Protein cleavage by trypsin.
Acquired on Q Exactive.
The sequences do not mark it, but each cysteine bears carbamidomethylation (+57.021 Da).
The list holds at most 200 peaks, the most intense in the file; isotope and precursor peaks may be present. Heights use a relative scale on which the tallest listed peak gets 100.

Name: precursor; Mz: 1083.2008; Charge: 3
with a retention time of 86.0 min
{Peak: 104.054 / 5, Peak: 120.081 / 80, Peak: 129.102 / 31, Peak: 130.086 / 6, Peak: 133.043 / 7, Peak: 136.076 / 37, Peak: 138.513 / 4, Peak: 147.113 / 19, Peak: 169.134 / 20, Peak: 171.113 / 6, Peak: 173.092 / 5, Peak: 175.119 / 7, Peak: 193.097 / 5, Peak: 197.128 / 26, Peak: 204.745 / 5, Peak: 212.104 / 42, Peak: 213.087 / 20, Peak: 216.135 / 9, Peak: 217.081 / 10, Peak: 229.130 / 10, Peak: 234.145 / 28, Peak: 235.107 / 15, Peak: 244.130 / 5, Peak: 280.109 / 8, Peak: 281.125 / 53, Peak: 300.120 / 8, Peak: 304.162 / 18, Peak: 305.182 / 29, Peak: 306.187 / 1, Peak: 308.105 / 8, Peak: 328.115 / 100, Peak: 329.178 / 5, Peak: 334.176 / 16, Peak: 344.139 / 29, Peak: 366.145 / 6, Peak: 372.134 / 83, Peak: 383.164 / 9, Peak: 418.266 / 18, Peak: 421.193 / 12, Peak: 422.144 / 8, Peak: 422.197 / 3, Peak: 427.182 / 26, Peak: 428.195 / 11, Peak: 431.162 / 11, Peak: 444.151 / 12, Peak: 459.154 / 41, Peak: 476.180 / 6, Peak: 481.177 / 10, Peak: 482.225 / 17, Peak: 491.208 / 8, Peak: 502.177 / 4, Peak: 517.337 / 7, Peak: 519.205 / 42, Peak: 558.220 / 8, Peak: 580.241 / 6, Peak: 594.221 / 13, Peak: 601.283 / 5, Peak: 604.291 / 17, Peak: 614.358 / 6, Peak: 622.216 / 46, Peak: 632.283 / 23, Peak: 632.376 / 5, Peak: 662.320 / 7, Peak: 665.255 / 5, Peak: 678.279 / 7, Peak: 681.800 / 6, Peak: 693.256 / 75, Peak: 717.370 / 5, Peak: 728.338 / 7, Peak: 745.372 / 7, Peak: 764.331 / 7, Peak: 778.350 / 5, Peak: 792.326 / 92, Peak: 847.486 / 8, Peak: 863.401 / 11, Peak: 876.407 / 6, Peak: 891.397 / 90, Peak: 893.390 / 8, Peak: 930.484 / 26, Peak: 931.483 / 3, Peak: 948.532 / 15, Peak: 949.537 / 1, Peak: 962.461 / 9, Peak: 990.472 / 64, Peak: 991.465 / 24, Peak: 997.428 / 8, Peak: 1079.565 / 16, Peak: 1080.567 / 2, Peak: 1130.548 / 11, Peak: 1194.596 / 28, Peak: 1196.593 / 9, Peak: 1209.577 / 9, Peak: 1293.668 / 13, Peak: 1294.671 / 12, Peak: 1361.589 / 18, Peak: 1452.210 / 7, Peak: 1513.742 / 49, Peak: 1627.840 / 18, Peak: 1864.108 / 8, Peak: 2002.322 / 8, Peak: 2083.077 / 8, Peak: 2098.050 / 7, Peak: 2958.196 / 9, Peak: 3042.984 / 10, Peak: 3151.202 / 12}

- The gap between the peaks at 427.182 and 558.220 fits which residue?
  With a residue mass of 131.040, methionine (M) matches the gap of 131.038.

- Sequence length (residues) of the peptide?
  Number of residues: 29.

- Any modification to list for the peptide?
  No, there is none to report.

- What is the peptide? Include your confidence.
  VPDDMYAVVPNCFLLGYVDMTSKDVIASK [99%]

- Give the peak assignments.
  104.054 [Imm-M]; 120.081 [Imm-F]; 129.102 [y1-H2O]; 130.086 [y1-NH3]; 133.043 [Imm-C(cam)]; 136.076 [Imm-Y]; 147.113 [y1]; 169.134 [a2]; 197.128 [b2]; 216.135 [y2-H2O]; 234.145 [y2]; 305.182 [y3]; 306.187 [y3 isotope]; 328.115 [internal PDD]; 334.176 [internal YAV]; 372.134 [internal PNC]; 418.266 [y4]; 421.193 [internal CFL]; 422.197 [internal CFL isotope]; 427.182 [b4]; 459.154 [internal PDDM]; 481.177 [internal DMYA]; 517.337 [y5]; 519.205 [internal PNCF]; 558.220 [b5]; 614.358 [y6-H2O]; 622.216 [internal PDDMY]; 632.283 [internal PNCFL]; 693.256 [internal PDDMYA]; 745.372 [internal PNCFLL]; 764.331 [a7]; 792.326 [b7]; 847.486 [y8]; 863.401 [a8]; 891.397 [b8]; 948.532 [y9]; 949.537 [y9 isotope]; 962.461 [a9]; 990.472 [b9]; 1079.565 [y10]; 1080.567 [y10 isotope]; 1194.596 [y11]; 1293.668 [y12]; 1294.671 [y12 isotope]; 1361.589 [b12]; 1513.742 [y14]